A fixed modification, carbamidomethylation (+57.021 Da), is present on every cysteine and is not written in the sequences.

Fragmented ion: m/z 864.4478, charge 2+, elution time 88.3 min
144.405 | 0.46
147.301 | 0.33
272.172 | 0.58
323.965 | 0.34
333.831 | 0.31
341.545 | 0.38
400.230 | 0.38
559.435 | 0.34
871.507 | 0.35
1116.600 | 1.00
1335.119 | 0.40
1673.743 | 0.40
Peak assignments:
m/z 272.172: y2
m/z 400.230: y3
m/z 871.507: y8
m/z 1116.600: y11
Putative peptide: [Acetyl]-SAPGSAVSGTTASVLQPR [0.60]
Neutral mass: 1726.881 Da

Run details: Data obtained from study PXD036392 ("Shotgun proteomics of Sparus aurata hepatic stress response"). Sample: Sparus aurata. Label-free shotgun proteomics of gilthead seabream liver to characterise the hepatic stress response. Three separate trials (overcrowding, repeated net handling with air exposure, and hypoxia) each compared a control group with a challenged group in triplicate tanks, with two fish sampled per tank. Conditions of this sample: material: liver; trial: hypoxia; time: 48 h. Proteolytic enzyme: trypsin. Instrument of acquisition: Q Exactive.